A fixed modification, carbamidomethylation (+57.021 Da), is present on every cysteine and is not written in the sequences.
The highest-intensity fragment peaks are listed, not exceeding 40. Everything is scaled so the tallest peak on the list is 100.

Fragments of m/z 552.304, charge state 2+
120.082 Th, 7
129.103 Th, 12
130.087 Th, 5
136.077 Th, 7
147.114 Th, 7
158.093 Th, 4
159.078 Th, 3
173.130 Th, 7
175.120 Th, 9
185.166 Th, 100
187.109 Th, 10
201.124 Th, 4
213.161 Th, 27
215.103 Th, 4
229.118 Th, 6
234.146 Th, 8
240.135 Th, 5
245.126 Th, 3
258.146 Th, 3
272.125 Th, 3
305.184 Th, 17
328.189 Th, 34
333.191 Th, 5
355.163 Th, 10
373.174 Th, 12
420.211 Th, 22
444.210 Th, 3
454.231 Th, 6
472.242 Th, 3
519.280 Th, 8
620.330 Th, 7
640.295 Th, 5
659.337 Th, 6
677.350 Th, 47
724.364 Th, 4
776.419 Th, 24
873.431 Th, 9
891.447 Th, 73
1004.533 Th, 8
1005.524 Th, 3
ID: VIDVGTVDASK
Posterior probability: 0.99
Chemical formula: C47H82N12O18
Theoretical neutral mass: 1102.5870 Da
Share of listed intensity explained: 87%
Measured neutral mass: 1102.593 Da
Order taken from the database: none
Matched peaks: 185.166 is a2; 891.447 is y9; 677.350 is y7; 328.189 is b3; 213.161 is b2; 776.419 is y8; 420.211 is y4; 305.184 is y3; 373.174 is internal DVGT; 129.103 is y1-H2O; 187.109 is internal DV-CO; 873.431 is y9-H2O; 519.280 is y5; 234.146 is y2; 1004.533 is y10; 620.330 is y6; 173.130 is internal TV-CO; 147.114 is y1; 229.118 is internal ID; 659.337 is y7-H2O; 240.135 is internal VGT-H2O; 130.087 is y1-NH3; 215.103 is internal DV; 201.124 is internal TV; 258.146 is internal VGT; 159.078 is internal GT; 272.125 is internal DVG

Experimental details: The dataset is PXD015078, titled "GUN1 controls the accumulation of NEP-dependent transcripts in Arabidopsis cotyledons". The sample was taken from Arabidopsis thaliana. Conditions of this sample: strain: Col-0; genotype: wild type; material: seedlings (cotyledons); treatment: lincomycin; time: 6 days after sowing; extract: soluble protein fraction. Protease: trypsin. The data come from Q Exactive.